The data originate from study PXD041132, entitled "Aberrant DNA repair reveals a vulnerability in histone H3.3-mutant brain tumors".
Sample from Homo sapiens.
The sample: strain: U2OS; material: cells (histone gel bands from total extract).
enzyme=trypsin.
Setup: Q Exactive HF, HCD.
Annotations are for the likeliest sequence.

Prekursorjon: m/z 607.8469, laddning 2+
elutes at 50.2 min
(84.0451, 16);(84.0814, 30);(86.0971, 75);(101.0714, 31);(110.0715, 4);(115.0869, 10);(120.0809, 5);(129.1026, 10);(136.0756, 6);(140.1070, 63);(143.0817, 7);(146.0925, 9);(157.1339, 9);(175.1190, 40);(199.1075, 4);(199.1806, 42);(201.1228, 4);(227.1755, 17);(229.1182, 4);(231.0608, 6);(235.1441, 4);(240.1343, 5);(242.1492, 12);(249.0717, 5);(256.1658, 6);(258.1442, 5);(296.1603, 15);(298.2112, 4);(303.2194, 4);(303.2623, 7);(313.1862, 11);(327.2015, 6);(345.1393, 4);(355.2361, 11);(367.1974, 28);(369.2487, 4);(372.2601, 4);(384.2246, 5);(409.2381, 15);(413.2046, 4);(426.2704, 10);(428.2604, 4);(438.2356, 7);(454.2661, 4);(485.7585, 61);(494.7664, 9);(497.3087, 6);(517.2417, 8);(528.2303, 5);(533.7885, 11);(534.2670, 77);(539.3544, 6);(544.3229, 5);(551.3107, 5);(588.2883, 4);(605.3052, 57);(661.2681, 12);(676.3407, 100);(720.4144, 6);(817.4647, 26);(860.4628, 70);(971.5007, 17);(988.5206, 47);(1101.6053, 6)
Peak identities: {"676.3407": "y6", "534.2670": "y4", "86.0971": "immonium L/I", "860.4628": "y7", "485.7585": "y8-H2O^2+", "605.3052": "y5", "988.5206": "y8", "199.1806": "a2", "175.1190": "y1", "101.0714": "immonium Q", "227.1755": "b2", "971.5007": "y8-NH3", "84.0451": "immonium Q-NH3", "242.1492": "internal LQ", "355.2361": "b3", "313.1862": "internal QK[Propionyl]", "426.2704": "internal LQK[Propionyl]", "115.0869": "internal AA-CO", "494.7664": "y8^2+", "517.2417": "y4-NH3", "143.0817": "internal AA", "327.2015": "internal K[Propionyl]AA", "1101.6053": "y9", "256.1658": "internal K[Propionyl]A", "497.3087": "internal LQK[Propionyl]A", "539.3544": "b4", "551.3107": "y9^2+", "240.1343": "internal AAP", "120.0809": "immonium F", "384.2246": "internal QK[Propionyl]A"}
Likeliest peptide: ILQK[Propionyl]AAPFDR (prob. 90%)
Modifications: propionylation on K4; Calculated mass: 1213.6819 Da; Error: -2.2 ppm; Source protein: DNA damage-binding protein 2 (DDB2, Q92466); Stretches of unproven order: P7-D9